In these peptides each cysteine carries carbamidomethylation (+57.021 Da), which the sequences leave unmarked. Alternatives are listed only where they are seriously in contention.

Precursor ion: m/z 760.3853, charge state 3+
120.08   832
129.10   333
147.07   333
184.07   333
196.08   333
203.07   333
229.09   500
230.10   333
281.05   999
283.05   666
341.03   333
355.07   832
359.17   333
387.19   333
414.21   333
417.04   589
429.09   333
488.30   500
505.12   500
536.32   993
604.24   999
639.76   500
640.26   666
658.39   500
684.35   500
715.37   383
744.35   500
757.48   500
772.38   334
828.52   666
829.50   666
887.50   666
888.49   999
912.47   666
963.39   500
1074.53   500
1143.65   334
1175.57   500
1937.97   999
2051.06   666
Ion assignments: Imm-F at 120.08, y1-H2O at 129.10, b2 at 229.09, y8++ at 488.30, b6-NH3 at 640.26, y5 at 658.39, y7 at 828.52, y18-NH3++ at 1074.53, y16 at 1937.97, y17 at 2051.06
Best candidate: NNLDEAKENFEFAVQNIRK
Chance of being right: 90%
Precursor error: -0.1 ppm; Bond coverage: 5 of 18

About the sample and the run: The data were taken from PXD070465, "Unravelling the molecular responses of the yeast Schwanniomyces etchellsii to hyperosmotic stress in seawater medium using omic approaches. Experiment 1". Proteolysis: trypsin. Instrument of acquisition: TripleTOF 6600+.